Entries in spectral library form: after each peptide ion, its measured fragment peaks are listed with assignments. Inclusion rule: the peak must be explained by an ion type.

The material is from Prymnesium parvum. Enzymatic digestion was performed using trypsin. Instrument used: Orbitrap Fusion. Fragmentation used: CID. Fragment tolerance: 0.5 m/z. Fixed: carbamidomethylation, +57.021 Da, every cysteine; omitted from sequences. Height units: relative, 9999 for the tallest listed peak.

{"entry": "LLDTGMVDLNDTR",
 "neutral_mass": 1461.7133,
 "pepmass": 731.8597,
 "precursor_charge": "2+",
 "peaks": [[276.16, 6940, "y2"], [631.34, 3915, "b6"], [722.84, 9877, "parent-H2O^2+"], [832.45, 9999, "y7"], [845.46, 9080, "b8"], [958.50, 4231, "b9"], [1020.48, 6114, "y9"], [1236.58, 4731, "y11"]]}
Probability: 99%

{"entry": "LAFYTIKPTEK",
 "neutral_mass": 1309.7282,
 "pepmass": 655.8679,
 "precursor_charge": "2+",
 "peaks": [[457.32, 1844, "y4-NH3"], [474.27, 4508, "y4"], [563.87, 4222, "y9^2+"], [602.43, 3850, "y5"], [647.24, 9999, "parent-H2O^2+"], [691.46, 1792, "b6-H2O"], [816.48, 4233, "y7"], [817.55, 2148, "y7 iso1"], [979.53, 3794, "y8"]]}
Probability: 99%

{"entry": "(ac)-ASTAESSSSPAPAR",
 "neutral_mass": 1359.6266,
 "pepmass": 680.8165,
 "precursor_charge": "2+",
 "peaks": [[343.22, 6879, "y3"], [355.24, 1438, "b4-H2O"], [484.25, 1335, "b5-H2O"], [502.14, 1299, "b5"], [511.24, 9999, "y5"], [581.24, 904, "y6-NH3 or y12^2+"], [598.28, 7489, "y6"], [658.31, 2583, "b7-H2O"], [671.64, 2627, "parent-H2O^2+"], [685.37, 818, "y7"], [745.26, 4934, "b8-H2O"], [832.25, 5707, "b9-H2O"], [850.45, 1880, "b9"], [859.49, 952, "y9"], [1018.25, 2441, "b11"], [1059.29, 929, "y11"]]}
Probability: 99%

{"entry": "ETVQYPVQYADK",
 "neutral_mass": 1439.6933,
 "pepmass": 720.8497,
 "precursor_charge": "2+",
 "peaks": [[262.14, 394, "y2"], [312.09, 670, "b3-H2O"], [333.11, 519, "y3"], [440.14, 2159, "b4-H2O"], [458.18, 1125, "b4"], [496.28, 1098, "y4"], [547.32, 577, "y9-H2O^2+"], [556.32, 1019, "y9^2+"], [603.30, 4721, "b5-H2O"], [605.75, 828, "y10^2+"], [621.30, 1896, "b5"], [624.43, 751, "y5"], [656.29, 406, "y11^2+"], [711.90, 1196, "parent-H2O^2+"], [820.45, 9999, "y7"], [821.39, 2971, "y7 iso1"], [983.49, 5205, "y8"], [984.54, 2391, "y8 iso1"], [1090.56, 466, "b9-H2O"], [1111.55, 1382, "y9"], [1179.48, 573, "b10"]]}
Probability: 99%